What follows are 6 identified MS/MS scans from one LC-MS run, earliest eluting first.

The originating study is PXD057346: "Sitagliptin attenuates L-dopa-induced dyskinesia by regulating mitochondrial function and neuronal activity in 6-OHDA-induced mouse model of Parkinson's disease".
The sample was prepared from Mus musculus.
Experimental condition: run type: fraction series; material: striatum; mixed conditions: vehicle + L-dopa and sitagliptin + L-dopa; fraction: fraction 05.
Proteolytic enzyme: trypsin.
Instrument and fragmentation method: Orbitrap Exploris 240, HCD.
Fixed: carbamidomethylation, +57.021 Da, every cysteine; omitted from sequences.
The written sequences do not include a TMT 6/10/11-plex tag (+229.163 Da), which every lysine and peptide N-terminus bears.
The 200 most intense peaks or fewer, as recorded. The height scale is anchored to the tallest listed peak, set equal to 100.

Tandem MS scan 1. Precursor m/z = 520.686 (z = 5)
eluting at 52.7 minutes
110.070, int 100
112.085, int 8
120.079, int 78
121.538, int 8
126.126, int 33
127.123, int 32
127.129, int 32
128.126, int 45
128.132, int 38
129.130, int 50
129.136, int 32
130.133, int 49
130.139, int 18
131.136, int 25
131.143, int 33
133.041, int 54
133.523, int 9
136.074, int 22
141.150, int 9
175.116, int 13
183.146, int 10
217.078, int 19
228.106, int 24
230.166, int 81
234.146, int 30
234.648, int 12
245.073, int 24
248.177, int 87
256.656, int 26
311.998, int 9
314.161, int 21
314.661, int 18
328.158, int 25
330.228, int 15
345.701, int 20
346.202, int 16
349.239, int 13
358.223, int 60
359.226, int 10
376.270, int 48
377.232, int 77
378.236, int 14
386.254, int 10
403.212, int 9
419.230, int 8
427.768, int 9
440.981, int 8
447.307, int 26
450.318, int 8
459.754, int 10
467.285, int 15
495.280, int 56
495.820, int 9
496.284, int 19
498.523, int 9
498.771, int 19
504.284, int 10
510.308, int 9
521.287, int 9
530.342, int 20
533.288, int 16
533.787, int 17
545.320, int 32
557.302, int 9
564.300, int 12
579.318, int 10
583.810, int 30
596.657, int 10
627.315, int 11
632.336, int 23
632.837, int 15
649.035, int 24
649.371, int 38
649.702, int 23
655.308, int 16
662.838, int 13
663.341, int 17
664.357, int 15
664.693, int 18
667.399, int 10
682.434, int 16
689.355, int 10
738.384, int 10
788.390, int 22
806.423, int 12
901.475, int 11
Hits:
#1 QHCPLKNPTFLDYVRPR | high
Mods: only the fixed ones; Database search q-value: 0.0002
Peak annotations: y1 at 175.116; y5^2+ at 345.701; y6^2+ at 403.212; y7^2+ at 459.754; y8^2+ at 533.288; y9^2+ at 583.810; y10^2+ at 632.336; y11^2+ at 689.355; y14^3+ at 649.035; b1 at 358.223; b2 at 495.280; b3 at 655.308; b3^2+ at 328.158; y4-17 at 510.308; y6-17 at 788.390; y7-17 at 901.475; a1 at 330.228; a2 at 467.285; a3 at 627.315; int(YVR) at 419.230; int(PLKN) at 682.434; imm(H) at 110.070; imm(R-17) at 112.085; imm(F) at 120.079; imm(C(cam)) at 133.041; imm(Y) at 136.074; intact tag at 230.166; reporter at 126.126; reporter at 127.123; reporter at 127.129; reporter at 128.126; reporter at 128.132; reporter at 129.130; reporter at 129.136; reporter at 130.133; reporter at 130.139; reporter at 131.136; reporter at 131.143; y5^2+ isotope at 346.202; b1 isotope at 359.226; b2 isotope at 496.284; y8^2+ isotope at 533.787; y10^2+ isotope at 632.837; y14^3+ isotope at 649.371; y14^3+ 2nd isotope at 649.702

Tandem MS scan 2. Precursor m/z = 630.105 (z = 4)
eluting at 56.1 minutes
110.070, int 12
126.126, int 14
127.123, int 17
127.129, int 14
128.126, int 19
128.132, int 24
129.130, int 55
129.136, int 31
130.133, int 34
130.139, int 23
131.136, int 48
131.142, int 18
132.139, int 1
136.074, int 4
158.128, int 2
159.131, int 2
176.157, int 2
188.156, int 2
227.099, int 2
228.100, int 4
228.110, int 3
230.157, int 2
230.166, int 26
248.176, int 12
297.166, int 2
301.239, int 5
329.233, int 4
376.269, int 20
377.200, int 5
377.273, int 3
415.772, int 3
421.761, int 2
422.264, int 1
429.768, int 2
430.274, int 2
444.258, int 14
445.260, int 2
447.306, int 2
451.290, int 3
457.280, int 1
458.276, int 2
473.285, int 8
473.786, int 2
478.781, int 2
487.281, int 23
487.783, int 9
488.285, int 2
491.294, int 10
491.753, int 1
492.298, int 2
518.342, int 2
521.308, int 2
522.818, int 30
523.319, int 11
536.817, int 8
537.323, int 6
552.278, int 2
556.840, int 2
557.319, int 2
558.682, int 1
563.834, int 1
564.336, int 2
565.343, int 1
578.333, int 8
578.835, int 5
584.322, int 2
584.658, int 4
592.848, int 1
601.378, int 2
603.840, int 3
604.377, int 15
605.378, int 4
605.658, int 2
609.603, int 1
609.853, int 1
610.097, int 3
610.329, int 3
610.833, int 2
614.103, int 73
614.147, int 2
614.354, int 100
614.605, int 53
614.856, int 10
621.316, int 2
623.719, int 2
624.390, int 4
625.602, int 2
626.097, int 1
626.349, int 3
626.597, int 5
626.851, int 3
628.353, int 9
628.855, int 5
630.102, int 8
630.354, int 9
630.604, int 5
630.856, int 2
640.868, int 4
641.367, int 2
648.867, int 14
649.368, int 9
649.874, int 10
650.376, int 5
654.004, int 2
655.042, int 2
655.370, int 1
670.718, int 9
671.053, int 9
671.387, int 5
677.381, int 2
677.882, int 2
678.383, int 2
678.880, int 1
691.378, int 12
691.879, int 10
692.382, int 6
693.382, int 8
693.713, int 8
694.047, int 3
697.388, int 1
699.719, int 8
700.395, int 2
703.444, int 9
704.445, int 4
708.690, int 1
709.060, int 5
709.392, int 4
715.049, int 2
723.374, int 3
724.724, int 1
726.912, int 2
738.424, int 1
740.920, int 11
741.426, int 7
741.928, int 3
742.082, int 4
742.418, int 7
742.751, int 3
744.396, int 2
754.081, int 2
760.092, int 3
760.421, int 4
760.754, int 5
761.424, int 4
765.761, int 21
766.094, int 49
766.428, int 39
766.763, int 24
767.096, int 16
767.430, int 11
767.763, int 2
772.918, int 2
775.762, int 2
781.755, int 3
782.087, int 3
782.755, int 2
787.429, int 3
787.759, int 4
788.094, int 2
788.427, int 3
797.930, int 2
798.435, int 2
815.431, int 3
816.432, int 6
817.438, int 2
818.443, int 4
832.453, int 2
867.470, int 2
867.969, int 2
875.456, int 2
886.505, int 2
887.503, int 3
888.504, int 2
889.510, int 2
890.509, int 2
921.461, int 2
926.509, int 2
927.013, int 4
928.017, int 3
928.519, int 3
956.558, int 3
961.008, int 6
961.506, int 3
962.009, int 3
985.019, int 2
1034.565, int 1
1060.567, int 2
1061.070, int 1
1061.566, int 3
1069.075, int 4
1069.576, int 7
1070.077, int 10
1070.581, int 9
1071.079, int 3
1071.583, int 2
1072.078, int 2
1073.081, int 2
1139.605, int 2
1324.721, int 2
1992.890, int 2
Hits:
#1 VDGKDVM(+15.99)PEVNRVLDK | high
Mods: oxidation on M7; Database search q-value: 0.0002
Peak annotations: y1 at 376.269; y2 at 491.294; y3 at 604.377; y4 at 703.444; b1 at 329.233; b2 at 444.258; b4^2+ at 429.768; b5^2+ at 487.281; b6^2+ at 536.817; b7^2+ at 610.329; b9^2+ at 723.374; b12^3+ at 605.658; y5-17^2+ at 421.761; y6-17 at 956.558; y6-17^2+ at 478.781; y9-18^2+ at 640.868; a1 at 301.239; a3 at 473.285; p-64^4+ at 614.103; p-18^4+ at 625.602; p^4+ at 630.102; intact tag at 230.166; reporter at 126.126; reporter at 127.123; reporter at 127.129; reporter at 128.126; reporter at 128.132; reporter at 129.130; reporter at 129.136; reporter at 130.133; reporter at 130.139; reporter at 131.136; reporter at 131.142; reporter isotope at 132.139; y1 isotope at 377.273; y5-17^2+ isotope at 422.264; b4^2+ isotope at 430.274; b2 isotope at 445.260; b5^2+ isotope at 487.783; b5^2+ 2nd isotope at 488.285; y2 isotope at 492.298; b6^2+ isotope at 537.323; y3 isotope at 605.378; b7^2+ isotope at 610.833; p-64^4+ isotope at 614.354; p-64^4+ 2nd isotope at 614.605; p-64^4+ 3rd isotope at 614.856; p^4+ isotope at 630.354; p^4+ 2nd isotope at 630.604; p^4+ 3rd isotope at 630.856; y9-18^2+ isotope at 641.367; y4 isotope at 704.445

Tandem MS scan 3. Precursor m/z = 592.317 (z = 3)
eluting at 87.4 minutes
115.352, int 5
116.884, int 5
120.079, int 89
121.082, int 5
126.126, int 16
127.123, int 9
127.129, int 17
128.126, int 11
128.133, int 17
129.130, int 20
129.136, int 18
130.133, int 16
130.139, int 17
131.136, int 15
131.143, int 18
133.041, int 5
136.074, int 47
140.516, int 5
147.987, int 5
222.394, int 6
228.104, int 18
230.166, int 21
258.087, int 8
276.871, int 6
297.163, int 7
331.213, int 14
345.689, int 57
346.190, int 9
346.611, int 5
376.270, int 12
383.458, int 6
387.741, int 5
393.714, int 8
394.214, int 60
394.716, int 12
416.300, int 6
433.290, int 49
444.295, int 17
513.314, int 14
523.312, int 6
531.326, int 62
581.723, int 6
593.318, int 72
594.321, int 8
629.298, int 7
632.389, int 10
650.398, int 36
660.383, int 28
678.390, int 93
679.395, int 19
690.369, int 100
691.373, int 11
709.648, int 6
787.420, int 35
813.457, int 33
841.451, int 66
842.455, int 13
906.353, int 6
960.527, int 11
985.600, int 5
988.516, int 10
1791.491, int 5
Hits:
#1 TLSFYFPPCGK | high
Mods: only the fixed ones; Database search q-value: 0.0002
Peak annotations: y1 at 376.270; y2 at 433.290; y3^2+ at 297.163; y4 at 690.369; y4^2+ at 345.689; y5 at 787.420; y5^2+ at 394.214; b1 at 331.213; b2 at 444.295; b3 at 531.326; b4 at 678.390; b5 at 841.451; b6 at 988.516; b3-18 at 513.314; b4-18 at 660.383; a2 at 416.300; a4 at 650.398; a5 at 813.457; a6 at 960.527; int(PC) at 258.087; imm(F) at 120.079; imm(C(cam)) at 133.041; imm(Y) at 136.074; intact tag at 230.166; reporter at 126.126; reporter at 127.123; reporter at 127.129; reporter at 128.126; reporter at 128.133; reporter at 129.130; reporter at 129.136; reporter at 130.133; reporter at 130.139; reporter at 131.136; reporter at 131.143; imm(F) isotope at 121.082; y4^2+ isotope at 346.190; y5^2+ isotope at 394.716; b4 isotope at 679.395; y4 isotope at 691.373; b5 isotope at 842.455

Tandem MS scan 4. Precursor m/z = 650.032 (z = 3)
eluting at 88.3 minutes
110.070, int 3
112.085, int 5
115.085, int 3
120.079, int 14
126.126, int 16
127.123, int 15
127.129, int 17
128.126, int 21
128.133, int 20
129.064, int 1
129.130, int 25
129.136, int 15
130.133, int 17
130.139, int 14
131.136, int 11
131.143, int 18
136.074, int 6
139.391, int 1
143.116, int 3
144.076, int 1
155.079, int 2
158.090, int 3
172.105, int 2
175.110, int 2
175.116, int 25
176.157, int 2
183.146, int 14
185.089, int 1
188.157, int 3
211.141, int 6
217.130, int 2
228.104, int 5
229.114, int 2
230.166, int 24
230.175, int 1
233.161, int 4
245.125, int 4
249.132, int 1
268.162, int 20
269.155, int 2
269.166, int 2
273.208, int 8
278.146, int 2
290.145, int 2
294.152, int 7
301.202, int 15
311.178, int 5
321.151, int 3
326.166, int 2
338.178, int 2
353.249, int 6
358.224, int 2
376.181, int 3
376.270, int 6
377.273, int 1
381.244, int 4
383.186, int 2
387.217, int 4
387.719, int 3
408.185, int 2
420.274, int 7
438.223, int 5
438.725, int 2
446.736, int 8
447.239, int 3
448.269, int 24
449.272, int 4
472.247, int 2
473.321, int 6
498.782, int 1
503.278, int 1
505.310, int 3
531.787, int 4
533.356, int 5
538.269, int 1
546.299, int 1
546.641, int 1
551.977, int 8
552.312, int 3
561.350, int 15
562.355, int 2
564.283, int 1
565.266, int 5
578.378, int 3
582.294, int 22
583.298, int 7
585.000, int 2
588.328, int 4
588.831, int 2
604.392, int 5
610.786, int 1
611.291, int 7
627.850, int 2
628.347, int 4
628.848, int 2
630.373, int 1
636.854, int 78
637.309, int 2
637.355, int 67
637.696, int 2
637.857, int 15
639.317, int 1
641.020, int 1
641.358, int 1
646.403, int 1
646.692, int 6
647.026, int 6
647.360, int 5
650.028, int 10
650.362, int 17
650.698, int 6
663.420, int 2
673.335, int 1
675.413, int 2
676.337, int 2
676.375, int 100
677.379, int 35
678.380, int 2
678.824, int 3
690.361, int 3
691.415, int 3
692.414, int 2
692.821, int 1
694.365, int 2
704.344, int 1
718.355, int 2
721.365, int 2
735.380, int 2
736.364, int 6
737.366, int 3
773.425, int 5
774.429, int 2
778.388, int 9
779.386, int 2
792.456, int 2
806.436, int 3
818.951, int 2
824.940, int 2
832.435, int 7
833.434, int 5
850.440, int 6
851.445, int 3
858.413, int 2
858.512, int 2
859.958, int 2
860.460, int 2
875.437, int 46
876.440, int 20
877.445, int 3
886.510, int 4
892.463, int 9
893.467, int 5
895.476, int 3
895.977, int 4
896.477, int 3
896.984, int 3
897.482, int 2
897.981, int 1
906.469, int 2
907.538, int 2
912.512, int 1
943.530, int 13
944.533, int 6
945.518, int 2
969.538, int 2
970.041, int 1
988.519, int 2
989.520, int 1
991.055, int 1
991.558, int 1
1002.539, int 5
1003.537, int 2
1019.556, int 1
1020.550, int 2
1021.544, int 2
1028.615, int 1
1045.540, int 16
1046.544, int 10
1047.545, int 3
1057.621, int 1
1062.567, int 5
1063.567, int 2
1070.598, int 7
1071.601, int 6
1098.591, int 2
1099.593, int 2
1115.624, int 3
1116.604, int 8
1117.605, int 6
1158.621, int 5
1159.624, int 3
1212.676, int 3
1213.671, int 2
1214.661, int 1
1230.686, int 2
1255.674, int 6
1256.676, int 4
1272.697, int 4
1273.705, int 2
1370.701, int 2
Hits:
#1 AFIDPLGLPGRPFYR | high
Mods: only the fixed ones; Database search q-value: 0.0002
Peak annotations: y1 at 175.116; y2 at 338.178; y4 at 582.294; y7 at 892.463; y7^2+ at 446.736; y8^2+ at 503.278; y9 at 1062.567; y9^2+ at 531.787; y10^2+ at 588.328; y11 at 1272.697; y11^2+ at 636.854; y12^2+ at 694.365; b1 at 301.202; b2 at 448.269; b3 at 561.350; b4 at 676.375; b5 at 773.425; b6 at 886.510; b7 at 943.530; y1-17 at 158.090; y2-17 at 321.151; y4-18 at 564.283; y4-17 at 565.266; y5-17 at 721.365; y6-17 at 778.388; y7-17 at 875.437; y7-17^2+ at 438.223; y8-17 at 988.519; y9-17 at 1045.540; y10-17 at 1158.621; y11-17 at 1255.674; y11-17^2+ at 628.347; y12-17 at 1370.701; a1 at 273.208; a2 at 420.274; a3 at 533.356; a6 at 858.512; p^3+ at 650.028; int(PG) at 155.079; int(PL-28) at 183.146; int(PL) at 211.141; int(PF-28) at 217.130; int(ID) at 229.114; int(PF) at 245.125; int(PLG) at 268.162; int(PGR) at 311.178; int(IDP) at 326.166; int(FID) at 376.181; int(PLGL) at 381.244; int(DPLG) at 383.186; int(PFY) at 408.185; int(PGRPFY) at 718.355; imm(R-17) at 112.085; imm(F) at 120.079; imm(Y) at 136.074; intact tag at 230.166; reporter at 126.126; reporter at 127.123; reporter at 127.129; reporter at 128.126; reporter at 128.133; reporter at 129.130; reporter at 129.136; reporter at 130.133; reporter at 130.139; reporter at 131.136; reporter at 131.143; int(PLG) isotope at 269.166; y7-17^2+ isotope at 438.725; y7^2+ isotope at 447.239; b2 isotope at 449.272; b3 isotope at 562.355; y4 isotope at 583.298; y10^2+ isotope at 588.831; y11-17^2+ isotope at 628.848; y11^2+ isotope at 637.355; y11^2+ 2nd isotope at 637.857; p^3+ isotope at 650.362; p^3+ 2nd isotope at 650.698; b4 isotope at 677.379; b4 2nd isotope at 678.380; b5 isotope at 774.429; y6-17 isotope at 779.386; y7-17 isotope at 876.440; y7-17 2nd isotope at 877.445; y7 isotope at 893.467; b7 isotope at 944.533; y8-17 isotope at 989.520; y9-17 isotope at 1046.544; y9-17 2nd isotope at 1047.545; y9 isotope at 1063.567; y10-17 isotope at 1159.624; y11-17 isotope at 1256.676; y11 isotope at 1273.705

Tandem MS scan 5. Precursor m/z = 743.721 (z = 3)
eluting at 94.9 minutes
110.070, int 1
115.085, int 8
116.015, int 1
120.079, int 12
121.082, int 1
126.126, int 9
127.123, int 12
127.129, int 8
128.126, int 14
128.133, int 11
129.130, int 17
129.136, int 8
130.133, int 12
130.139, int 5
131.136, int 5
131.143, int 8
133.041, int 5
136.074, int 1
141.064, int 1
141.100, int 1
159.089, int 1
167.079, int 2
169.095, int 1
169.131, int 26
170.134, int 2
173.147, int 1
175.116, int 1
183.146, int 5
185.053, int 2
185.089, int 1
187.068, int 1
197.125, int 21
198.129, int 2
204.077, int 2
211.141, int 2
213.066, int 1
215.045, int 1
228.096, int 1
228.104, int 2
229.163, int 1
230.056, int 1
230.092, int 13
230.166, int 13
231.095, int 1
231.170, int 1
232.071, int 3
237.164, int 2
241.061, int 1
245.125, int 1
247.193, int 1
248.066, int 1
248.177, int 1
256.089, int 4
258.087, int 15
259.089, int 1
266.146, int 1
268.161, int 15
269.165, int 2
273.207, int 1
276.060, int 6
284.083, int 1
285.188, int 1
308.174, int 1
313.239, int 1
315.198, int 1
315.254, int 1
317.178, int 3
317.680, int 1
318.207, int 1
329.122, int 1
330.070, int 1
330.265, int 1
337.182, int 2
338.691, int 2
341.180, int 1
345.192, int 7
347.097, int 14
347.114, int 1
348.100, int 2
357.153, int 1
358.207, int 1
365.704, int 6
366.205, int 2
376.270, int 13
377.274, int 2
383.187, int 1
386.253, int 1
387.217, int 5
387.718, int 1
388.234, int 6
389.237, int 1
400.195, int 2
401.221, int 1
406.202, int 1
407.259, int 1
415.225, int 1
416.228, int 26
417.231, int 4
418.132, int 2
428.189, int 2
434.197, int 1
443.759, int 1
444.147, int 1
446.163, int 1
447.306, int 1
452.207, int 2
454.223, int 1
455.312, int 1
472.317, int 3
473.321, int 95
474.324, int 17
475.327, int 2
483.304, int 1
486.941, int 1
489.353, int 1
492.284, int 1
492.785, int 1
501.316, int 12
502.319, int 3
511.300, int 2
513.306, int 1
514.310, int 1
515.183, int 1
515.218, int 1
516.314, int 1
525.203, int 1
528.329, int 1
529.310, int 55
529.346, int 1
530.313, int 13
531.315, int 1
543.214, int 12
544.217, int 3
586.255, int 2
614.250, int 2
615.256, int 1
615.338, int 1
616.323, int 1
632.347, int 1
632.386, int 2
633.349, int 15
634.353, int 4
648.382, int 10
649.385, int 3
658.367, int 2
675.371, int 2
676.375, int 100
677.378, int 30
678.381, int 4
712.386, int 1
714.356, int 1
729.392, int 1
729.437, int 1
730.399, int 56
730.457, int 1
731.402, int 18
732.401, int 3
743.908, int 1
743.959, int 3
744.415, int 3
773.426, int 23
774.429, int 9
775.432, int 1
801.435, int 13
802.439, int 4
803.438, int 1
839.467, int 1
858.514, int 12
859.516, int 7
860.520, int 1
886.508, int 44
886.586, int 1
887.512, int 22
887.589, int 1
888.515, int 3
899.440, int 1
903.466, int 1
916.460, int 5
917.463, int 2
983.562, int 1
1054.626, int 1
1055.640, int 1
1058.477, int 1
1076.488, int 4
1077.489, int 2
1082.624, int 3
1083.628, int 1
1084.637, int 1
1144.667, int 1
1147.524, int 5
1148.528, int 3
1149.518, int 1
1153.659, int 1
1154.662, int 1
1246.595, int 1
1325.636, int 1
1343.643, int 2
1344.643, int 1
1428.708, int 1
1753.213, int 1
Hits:
#1 DAIFPIPVACDAPCPK | high
Mods: only the fixed ones; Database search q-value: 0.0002
Peak annotations: y1 at 376.270; y2 at 473.321; y2^2+ at 237.164; y3 at 633.349; y3^2+ at 317.178; y4 at 730.399; y4^2+ at 365.704; y5 at 801.435; y5^2+ at 401.221; y6 at 916.460; y7 at 1076.488; y8 at 1147.524; y9 at 1246.595; y10 at 1343.643; b1 at 345.192; b2 at 416.228; b3 at 529.310; b4 at 676.375; b5 at 773.426; b6 at 886.508; b7 at 983.562; b8 at 1082.624; b9 at 1153.659; b11 at 1428.708; y2-18 at 455.312; y3-18 at 615.338; y3-17 at 616.323; y4-18 at 712.386; y6-17 at 899.440; y7-18 at 1058.477; y10-18 at 1325.636; b3-18 at 511.300; b4-18 at 658.367; a2 at 388.234; a3 at 501.316; a4 at 648.382; a6 at 858.514; a8 at 1054.626; int(AP-28) at 141.100; int(AP) at 169.095; int(PV-28) at 169.131; int(PI-28) at 183.146; int(DA) at 187.068; int(PV) at 197.125; int(AC-28) at 204.077; int(PI) at 211.141; int(PC-28) at 230.092; int(AC) at 232.071; int(FP) at 245.125; int(CD-28) at 248.066; int(PC) at 258.087; int(PVA) at 268.161; int(CD) at 276.060; int(APC) at 329.122; int(ACD) at 347.097; int(IFP) at 358.207; int(PIPV) at 407.259; int(ACDA) at 418.132; int(PVAC) at 428.189; int(CDAP) at 444.147; int(VACD) at 446.163; int(PVACD) at 543.214; int(PVACDA) at 614.250; imm(F) at 120.079; imm(C(cam)) at 133.041; intact tag at 230.166; reporter at 126.126; reporter at 127.123; reporter at 127.129; reporter at 128.126; reporter at 128.133; reporter at 129.130; reporter at 129.136; reporter at 130.133; reporter at 130.139; reporter at 131.136; reporter at 131.143; imm(F) isotope at 121.082; int(PV-28) isotope at 170.134; int(PV) isotope at 198.129; int(PC-28) isotope at 231.095; intact tag isotope at 231.170; int(PC) isotope at 259.089; int(PVA) isotope at 269.165; y3^2+ isotope at 317.680; int(ACD) isotope at 348.100; y4^2+ isotope at 366.205; y1 isotope at 377.274; a2 isotope at 389.237; b2 isotope at 417.231; y2 isotope at 474.324; y2 2nd isotope at 475.327; a3 isotope at 502.319; b3 isotope at 530.313; b3 2nd isotope at 531.315; int(PVACD) isotope at 544.217; int(PVACDA) isotope at 615.256; y3 isotope at 634.353; a4 isotope at 649.385; b4 isotope at 677.378; b4 2nd isotope at 678.381; y4 isotope at 731.402; y4 2nd isotope at 732.401; b5 isotope at 774.429; b5 2nd isotope at 775.432; y5 isotope at 802.439; y5 2nd isotope at 803.438; a6 isotope at 859.516; a6 2nd isotope at 860.520; b6 isotope at 887.512; b6 2nd isotope at 888.515; y6 isotope at 917.463; y7 isotope at 1077.489; b8 isotope at 1083.628; b8 2nd isotope at 1084.637; y8 isotope at 1148.528; b9 isotope at 1154.662; y10 isotope at 1344.643

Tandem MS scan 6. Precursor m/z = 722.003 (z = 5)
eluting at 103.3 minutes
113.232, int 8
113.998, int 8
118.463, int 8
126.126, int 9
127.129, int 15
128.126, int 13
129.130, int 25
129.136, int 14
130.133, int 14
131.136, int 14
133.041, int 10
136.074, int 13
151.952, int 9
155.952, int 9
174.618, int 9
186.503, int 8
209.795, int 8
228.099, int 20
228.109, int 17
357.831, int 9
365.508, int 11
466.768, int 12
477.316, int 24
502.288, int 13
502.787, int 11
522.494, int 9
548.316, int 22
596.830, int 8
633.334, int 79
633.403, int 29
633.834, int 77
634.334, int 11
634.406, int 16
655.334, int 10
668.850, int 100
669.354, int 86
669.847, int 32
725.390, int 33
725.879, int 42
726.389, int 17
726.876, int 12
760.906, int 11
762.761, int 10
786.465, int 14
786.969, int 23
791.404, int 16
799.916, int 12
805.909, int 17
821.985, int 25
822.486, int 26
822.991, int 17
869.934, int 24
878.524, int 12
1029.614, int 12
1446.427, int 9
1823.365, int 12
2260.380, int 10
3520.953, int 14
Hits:
#1 SKEEAFDAICQLIAGKEPANIGVTK | fairly high
Mods: only the fixed ones; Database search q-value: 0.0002
Peak annotations: y2 at 477.316; y4 at 633.403; y11^2+ at 786.465; y12^2+ at 821.985; y13^2+ at 878.524; b4^2+ at 466.768; b5^2+ at 502.288; b7^2+ at 633.334; b8^2+ at 668.850; b9^2+ at 725.390; imm(C(cam)) at 133.041; reporter at 126.126; reporter at 127.129; reporter at 128.126; reporter at 129.130; reporter at 129.136; reporter at 130.133; reporter at 131.136; b5^2+ isotope at 502.787; b7^2+ isotope at 633.834; b7^2+ 2nd isotope at 634.334; y4 isotope at 634.406; b8^2+ isotope at 669.354; y11^2+ isotope at 786.969; y12^2+ isotope at 822.486; y12^2+ 2nd isotope at 822.991